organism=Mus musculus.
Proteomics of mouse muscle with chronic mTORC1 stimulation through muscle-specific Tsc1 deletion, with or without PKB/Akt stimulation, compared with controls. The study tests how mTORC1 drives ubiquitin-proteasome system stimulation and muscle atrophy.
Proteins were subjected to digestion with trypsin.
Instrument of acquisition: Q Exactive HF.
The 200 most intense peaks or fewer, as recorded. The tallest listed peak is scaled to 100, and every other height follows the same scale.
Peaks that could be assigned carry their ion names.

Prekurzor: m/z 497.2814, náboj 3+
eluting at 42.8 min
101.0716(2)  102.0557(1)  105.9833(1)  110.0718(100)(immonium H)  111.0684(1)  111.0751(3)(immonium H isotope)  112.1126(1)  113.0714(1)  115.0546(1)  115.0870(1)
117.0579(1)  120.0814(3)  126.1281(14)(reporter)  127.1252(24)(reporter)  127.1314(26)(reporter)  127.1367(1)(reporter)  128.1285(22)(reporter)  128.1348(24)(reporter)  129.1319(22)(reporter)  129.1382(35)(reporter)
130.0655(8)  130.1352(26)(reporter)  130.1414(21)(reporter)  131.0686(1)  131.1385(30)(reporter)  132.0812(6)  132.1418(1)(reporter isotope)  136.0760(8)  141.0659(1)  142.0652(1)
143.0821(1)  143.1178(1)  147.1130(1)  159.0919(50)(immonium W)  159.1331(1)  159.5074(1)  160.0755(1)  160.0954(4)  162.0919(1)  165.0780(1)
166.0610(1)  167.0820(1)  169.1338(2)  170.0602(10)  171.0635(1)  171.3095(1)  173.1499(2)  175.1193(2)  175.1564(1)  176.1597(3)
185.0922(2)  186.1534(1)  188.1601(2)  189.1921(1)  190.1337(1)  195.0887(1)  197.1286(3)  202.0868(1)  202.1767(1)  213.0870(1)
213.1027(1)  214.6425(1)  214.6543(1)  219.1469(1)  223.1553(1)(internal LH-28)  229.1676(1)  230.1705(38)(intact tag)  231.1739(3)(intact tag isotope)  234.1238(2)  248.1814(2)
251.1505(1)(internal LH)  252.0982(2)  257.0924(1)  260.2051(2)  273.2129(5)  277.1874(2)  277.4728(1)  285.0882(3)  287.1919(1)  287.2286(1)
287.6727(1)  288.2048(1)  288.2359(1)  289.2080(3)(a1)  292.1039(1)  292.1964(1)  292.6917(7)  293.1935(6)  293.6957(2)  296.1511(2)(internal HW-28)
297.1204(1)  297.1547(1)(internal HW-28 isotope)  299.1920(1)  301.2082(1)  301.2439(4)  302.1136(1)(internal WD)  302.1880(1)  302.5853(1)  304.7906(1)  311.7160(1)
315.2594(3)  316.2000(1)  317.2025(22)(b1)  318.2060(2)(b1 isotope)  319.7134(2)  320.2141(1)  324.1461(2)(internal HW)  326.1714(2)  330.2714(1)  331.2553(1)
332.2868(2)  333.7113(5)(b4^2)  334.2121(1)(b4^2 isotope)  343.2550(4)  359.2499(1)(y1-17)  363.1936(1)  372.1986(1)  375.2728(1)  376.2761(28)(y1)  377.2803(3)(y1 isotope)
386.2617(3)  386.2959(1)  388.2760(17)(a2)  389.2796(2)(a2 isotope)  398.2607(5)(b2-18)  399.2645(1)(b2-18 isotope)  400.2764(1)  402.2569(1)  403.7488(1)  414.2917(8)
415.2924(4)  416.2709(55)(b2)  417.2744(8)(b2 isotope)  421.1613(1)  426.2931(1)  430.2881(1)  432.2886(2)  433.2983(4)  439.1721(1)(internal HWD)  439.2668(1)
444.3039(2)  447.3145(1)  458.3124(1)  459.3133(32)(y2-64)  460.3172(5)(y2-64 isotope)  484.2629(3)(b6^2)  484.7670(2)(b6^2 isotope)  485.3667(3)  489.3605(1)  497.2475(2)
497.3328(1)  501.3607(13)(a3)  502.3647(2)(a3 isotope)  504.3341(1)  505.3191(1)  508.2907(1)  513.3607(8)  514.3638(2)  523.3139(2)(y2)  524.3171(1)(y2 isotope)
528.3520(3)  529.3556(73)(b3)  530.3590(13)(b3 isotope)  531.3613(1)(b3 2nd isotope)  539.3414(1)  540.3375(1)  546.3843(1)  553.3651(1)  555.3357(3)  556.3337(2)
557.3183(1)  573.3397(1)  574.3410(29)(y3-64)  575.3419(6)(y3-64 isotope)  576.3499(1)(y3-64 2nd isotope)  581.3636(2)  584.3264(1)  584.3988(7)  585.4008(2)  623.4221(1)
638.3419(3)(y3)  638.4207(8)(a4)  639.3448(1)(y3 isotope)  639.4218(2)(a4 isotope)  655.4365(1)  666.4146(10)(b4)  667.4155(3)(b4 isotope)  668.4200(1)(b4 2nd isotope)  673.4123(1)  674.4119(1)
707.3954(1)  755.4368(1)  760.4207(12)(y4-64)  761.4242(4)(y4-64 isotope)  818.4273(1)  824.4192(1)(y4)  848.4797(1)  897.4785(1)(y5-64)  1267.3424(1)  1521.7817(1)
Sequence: [TMT6plex]-SVLHWDM[Oxidation]K[TMT6plex]
Chance of being right: 99%
Runners-up: none
Chemical formula: C62[13C]8H110N14[15N]2O17S | Calculated mass: 1488.8165 Da | Mass error: +4.0 ppm | Protein: Nebulin-related-anchoring protein (Nrap, Q80XB4) | Location: 97-104 | Species: Mus musculus | Observed mass: 1488.822 Da